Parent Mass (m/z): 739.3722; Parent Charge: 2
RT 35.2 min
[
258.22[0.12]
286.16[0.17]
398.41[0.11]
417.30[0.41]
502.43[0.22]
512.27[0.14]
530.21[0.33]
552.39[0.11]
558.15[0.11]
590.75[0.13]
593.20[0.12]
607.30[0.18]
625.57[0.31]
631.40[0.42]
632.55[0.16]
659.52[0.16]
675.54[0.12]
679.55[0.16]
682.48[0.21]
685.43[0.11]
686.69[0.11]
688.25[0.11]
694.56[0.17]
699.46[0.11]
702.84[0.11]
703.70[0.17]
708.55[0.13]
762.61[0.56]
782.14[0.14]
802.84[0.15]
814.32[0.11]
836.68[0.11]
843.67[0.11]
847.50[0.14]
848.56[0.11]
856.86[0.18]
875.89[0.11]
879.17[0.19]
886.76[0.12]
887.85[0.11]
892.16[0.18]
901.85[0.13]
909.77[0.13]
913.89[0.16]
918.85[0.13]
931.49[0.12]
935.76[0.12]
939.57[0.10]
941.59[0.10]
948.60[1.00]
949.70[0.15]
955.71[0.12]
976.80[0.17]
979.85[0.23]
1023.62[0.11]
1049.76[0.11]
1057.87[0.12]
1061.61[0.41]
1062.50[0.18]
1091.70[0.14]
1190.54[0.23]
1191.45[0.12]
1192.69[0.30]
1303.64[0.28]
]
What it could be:
  [Carbamidomethyl]-DLMLWMEDVIR | likely
Precursor neutral mass: 1476.730 Da
Assignments: a2 at 258.22 | b2 at 286.16 | b3 at 417.30 | y4 at 502.43 | b4-H2O at 512.27 | b4 at 530.21 | y5 at 631.40 | y5 iso1 at 632.55 | y6 at 762.61 | b6 at 847.50 | y7-NH3 at 931.49 | y7 at 948.60 | y7 iso1 at 949.70 | y8 at 1061.61 | y8 iso1 at 1062.50 | b8 at 1091.70 | b9 at 1190.54 | b9 iso1 at 1191.45 | y9 at 1192.69 | b10 at 1303.64

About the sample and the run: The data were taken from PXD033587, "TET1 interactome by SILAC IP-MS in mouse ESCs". Organism(s): Mus musculus. Protease for the digest: trypsin. MS/MS on LTQ Orbitrap Velos, fragmentation by CID. Fragment masses are of low resolution, good to about 0.5 m/z.